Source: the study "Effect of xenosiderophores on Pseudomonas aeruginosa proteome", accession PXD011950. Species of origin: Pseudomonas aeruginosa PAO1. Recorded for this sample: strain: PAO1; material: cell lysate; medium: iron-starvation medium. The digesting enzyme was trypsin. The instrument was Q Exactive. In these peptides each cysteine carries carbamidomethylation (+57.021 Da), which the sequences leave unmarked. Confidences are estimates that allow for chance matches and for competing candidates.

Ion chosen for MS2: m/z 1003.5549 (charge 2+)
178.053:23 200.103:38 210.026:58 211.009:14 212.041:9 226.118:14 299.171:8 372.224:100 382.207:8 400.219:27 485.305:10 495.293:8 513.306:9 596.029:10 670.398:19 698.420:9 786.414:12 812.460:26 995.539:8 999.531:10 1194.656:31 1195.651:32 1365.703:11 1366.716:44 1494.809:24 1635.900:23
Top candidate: AQVTLKGNPVNVDGQLPQK [confident]
PTMs: none
Calculated mass: 2005.0956 Da
Bonds covered: 10 of 18
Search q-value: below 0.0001
Source protein: Thiol peroxidase (tpx, P57668)
Residues: 2-20
Neutral mass: 2005.095 Da
Order not shown by the fragments: A1-Q2, P9-D13, G14-Q15, P17-K19
Annotated peaks:
- 200.103: b2
- 226.118: internal PQ
- 299.171: b3
- 372.224: y3
- 382.207: b4-H2O
- 400.219: b4
- 485.305: y4
- 495.293: b5-H2O
- 513.306: b5
- 670.398: y6
- 698.420: b7
- 812.460: b8
- 1194.656: y11
- 1195.651: y11 13C
- 1365.703: y13